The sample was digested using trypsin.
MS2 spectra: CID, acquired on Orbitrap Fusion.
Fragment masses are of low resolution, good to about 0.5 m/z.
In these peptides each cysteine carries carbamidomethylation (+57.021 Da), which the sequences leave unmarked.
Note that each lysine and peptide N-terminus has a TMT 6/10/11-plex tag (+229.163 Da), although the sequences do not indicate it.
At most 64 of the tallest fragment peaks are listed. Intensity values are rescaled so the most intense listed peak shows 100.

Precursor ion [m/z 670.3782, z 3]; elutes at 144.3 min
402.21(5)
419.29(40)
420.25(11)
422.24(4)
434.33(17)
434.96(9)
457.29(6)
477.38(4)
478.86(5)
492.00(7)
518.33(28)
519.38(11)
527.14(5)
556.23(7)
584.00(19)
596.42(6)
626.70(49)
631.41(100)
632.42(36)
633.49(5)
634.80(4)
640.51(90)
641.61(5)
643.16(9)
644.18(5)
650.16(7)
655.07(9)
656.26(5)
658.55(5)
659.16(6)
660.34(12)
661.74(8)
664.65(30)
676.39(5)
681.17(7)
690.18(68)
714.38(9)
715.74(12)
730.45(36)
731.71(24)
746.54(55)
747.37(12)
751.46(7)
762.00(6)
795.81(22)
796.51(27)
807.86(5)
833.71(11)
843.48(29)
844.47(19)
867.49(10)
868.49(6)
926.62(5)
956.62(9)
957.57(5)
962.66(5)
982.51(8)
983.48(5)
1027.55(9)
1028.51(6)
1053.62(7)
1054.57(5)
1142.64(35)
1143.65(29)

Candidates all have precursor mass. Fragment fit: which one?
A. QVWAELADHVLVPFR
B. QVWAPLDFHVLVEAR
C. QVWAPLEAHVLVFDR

A: QVWAELADHVLVPFR. Counting the matched b and y ions gives 22 for A, 3 for B and 8 for C.

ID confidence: 99%
Ions assigned:
402.21 → y3-NH3
419.29 → y3
420.25 → y3 13C
434.33 → y7^2
457.29 → b2
492.00 → y8^2
518.33 → y4
519.38 → y4 13C
584.00 → y10^2
631.41 → y5
632.42 → y5 13C
640.51 → b9^2
664.65 → precursor-H2O^3
690.18 → b10^2
714.38 → b4
730.45 → y6
746.54 → b11^2
795.81 → b12^2
843.48 → b5
867.49 → y7
868.49 → y7 13C
956.62 → b6
957.57 → b6 13C
982.51 → y8
983.48 → y8 13C
1027.55 → b7
1028.51 → b7 13C
1053.62 → y9
1054.57 → y9 13C
1142.64 → b8
1143.65 → b8 13C